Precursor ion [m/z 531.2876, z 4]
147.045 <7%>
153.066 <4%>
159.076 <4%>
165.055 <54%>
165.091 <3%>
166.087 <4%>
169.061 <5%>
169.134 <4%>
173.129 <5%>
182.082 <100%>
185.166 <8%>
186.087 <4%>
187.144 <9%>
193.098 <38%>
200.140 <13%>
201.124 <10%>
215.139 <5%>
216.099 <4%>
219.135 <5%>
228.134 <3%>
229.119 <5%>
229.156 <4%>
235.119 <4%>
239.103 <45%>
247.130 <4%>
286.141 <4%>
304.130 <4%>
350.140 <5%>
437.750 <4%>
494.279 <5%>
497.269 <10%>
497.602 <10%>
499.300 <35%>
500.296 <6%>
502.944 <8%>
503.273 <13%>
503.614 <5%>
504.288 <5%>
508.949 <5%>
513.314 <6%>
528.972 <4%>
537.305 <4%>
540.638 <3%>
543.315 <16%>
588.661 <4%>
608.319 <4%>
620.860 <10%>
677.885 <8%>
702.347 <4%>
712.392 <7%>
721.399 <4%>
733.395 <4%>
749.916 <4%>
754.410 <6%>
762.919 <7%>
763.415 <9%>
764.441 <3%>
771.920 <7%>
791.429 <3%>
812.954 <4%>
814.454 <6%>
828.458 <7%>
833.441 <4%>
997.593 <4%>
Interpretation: GRAKRVTIDKDNSTIVEGY (0.90)
Calculated monoisotopic mass: 2121.1178 Da; Error: +1.6 ppm; Matched intensity: 48%; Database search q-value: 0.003; From protein: Chaperonin GroEL (groEL, A0A0K2G9S5); Species: Nitrospira moscoviensis
Peak assignments:
147.045 <7%> (n/a)
153.066 <4%> (n/a)
159.076 <4%> (n/a)
165.055 <54%> (n/a)
165.091 <3%> (n/a)
166.087 <4%> (n/a)
169.061 <5%> (n/a)
169.134 <4%> (n/a)
173.129 <5%> (VT-CO internal)
182.082 <100%> (y1)
185.166 <8%> (n/a)
186.087 <4%> (n/a)
187.144 <9%> (TI-CO internal)
193.098 <38%> (n/a)
200.140 <13%> (AK internal)
201.124 <10%> (VT internal)
215.139 <5%> (TI internal)
216.099 <4%> (n/a)
219.135 <5%> (n/a)
228.134 <3%> (n/a)
229.119 <5%> (ID internal)
229.156 <4%> (n/a)
235.119 <4%> (n/a)
239.103 <45%> (y2)
247.130 <4%> (n/a)
286.141 <4%> (VEG internal)
304.130 <4%> (n/a)
350.140 <5%> (n/a)
437.750 <4%> (n/a)
494.279 <5%> (n/a)
497.269 <10%> (n/a)
497.602 <10%> (n/a)
499.300 <35%> (b9^2)
500.296 <6%> (n/a)
502.944 <8%> (n/a)
503.273 <13%> (n/a)
503.614 <5%> (n/a)
504.288 <5%> (n/a)
508.949 <5%> (n/a)
513.314 <6%> (n/a)
528.972 <4%> (n/a)
537.305 <4%> (n/a)
540.638 <3%> (n/a)
543.315 <16%> (n/a)
588.661 <4%> (n/a)
608.319 <4%> (n/a)
620.860 <10%> (b11^2)
677.885 <8%> (b12^2)
702.347 <4%> (n/a)
712.392 <7%> (b13-H2O^2)
721.399 <4%> (b13^2)
733.395 <4%> (n/a)
749.916 <4%> (n/a)
754.410 <6%> (n/a)
762.919 <7%> (b14-H2O^2)
763.415 <9%> (b14-NH3^2)
764.441 <3%> (n/a)
771.920 <7%> (b14^2)
791.429 <3%> (n/a)
812.954 <4%> (n/a)
814.454 <6%> (n/a)
828.458 <7%> (b15^2)
833.441 <4%> (n/a)
997.593 <4%> (b9)

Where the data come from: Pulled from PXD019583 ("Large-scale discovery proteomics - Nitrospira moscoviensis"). Source organism: Nitrospira moscoviensis. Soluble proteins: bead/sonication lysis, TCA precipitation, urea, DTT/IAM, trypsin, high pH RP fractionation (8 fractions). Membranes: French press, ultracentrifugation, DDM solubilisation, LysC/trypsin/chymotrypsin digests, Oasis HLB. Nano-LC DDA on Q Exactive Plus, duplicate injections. The protease here was chymotrypsin.